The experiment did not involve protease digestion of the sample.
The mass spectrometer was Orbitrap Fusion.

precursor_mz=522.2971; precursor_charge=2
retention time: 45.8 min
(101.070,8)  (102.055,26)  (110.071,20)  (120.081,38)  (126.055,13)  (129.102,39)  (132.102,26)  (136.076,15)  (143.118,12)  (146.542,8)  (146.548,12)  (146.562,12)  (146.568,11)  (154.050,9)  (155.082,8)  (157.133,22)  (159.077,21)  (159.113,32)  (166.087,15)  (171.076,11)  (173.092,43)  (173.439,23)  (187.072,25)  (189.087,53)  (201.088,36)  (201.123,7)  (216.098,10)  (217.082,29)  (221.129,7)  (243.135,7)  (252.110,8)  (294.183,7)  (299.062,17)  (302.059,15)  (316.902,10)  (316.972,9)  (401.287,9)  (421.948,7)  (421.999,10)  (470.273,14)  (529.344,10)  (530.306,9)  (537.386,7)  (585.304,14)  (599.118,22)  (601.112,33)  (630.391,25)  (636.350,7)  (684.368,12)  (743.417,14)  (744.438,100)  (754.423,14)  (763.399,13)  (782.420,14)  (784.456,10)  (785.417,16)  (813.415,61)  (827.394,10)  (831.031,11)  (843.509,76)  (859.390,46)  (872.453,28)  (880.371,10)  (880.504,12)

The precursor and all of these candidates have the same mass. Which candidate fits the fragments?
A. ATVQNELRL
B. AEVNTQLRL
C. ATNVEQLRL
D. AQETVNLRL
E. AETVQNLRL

B fits best.

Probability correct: 99%
Matched peaks:
744.438  y6
843.509  y7
173.092  a2
201.088  b2
132.102  y1
102.055  imm(E)
630.391  y5
529.344  y4
401.287  y3
101.070  imm(Q)